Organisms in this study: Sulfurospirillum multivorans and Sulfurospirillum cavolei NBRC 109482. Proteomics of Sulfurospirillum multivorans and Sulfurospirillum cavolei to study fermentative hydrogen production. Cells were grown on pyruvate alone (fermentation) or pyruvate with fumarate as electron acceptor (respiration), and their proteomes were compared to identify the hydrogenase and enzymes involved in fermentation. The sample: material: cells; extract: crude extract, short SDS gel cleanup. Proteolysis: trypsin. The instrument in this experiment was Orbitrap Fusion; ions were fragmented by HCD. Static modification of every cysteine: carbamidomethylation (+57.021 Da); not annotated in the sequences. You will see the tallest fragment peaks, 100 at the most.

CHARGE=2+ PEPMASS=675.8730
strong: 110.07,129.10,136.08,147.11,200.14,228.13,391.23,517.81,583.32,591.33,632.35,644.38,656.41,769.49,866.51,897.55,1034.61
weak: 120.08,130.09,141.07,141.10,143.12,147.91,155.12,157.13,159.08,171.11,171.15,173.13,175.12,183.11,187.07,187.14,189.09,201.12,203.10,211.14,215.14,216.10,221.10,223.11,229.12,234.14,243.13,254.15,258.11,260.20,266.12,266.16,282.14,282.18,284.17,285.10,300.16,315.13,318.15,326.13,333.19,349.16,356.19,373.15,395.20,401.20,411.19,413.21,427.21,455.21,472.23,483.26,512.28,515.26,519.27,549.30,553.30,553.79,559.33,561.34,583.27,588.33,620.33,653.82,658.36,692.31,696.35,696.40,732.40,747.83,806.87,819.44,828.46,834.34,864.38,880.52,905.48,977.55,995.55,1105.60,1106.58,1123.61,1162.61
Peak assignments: imm(H) = 110.07, y1-H2O = 129.10, y1-NH3 = 130.09, y1 = 147.11, a2 = 200.14, b2 = 228.13, y2-H2O = 266.16, internal-EGL-H2O = 282.14, y2 = 284.17, internal-EGL = 300.16, internal-QEG = 315.13, b3 = 356.19, y3-H2O = 395.20, y3 = 413.21, y4 = 512.28, y10-H2O++ = 553.30, y10-NH3++ = 553.79, y5 = 583.32, y6 = 696.40, y8 = 866.51, y9-H2O = 977.55, y9 = 995.55, y10-H2O = 1105.60, y10-NH3 = 1106.58, y10 = 1123.61
Peptide: NIQEGLIAVEHK
Estimated confidence: 0.99
Calculated mass: 1349.7303 Da | Mass error: +0.8 ppm | Matched intensity: 31% | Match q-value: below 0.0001 | Protein: Sensory/regulatory protein RpfC (SMUL_2357, A0AA86ANE8) | Protein positions: 164-175 | Species: Sulfurospirillum multivorans | Neutral mass: 1349.731 Da